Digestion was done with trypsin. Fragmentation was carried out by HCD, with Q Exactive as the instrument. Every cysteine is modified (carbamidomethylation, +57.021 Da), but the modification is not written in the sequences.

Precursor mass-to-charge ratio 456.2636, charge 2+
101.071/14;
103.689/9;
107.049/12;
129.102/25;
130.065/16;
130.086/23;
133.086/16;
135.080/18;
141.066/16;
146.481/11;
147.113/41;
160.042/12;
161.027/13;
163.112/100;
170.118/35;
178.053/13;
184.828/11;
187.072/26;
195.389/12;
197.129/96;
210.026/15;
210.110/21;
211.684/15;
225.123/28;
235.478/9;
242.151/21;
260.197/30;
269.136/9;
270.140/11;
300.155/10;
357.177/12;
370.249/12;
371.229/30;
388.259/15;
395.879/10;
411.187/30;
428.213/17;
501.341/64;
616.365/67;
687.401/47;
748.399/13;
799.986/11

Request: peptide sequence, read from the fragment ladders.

For the precursor at m/z 456.2636 in charge state 2+, the neutral mass is 910.513 Da.

y ions in order from the C-terminus, measured from water plus a proton (19.018):
y1 147.113: +128.095 = K
y2 260.197: +113.084 = L/I
y3 388.259: +128.062 = Q
y4 501.341: +113.082 = L/I
y5 616.365: +115.024 = D
y6 687.401: +71.036 = A
From: last y ion; to: whole peptide (MH+); difference: 224.12 = a gap (residues unknown)

b series, N-terminal residue first, counted from a proton (1.007):
b? 225.123: +224.116 = a gap (residues unknown)
b? 411.187: +186.064 = a gap, perhaps W, or A + D, or E + G

Sequence with mass gaps: [224.116 Da]ADLQLK. Each L may be isoleucine.

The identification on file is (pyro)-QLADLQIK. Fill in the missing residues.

Gap 224.116 -> (pyro)-QL (224.116)
Its calculated mass is 910.512 Da, and the precursor gives 910.513.

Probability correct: 0.99
Assigned peaks:
147.113: y1
260.197: y2
388.259: y3
501.341: y4
616.365: y5
687.401: y6
225.123: b2
411.187: b4
129.102: y1-H2O
130.086: y1-NH3
371.229: y3-NH3
748.399: b7-NH3
197.129: a2
187.072: int(AD)
242.151: int(LQ)
300.155: int(LAD)
357.177: int(DLQ)
428.213: int(ADLQ)
101.071: immonium Q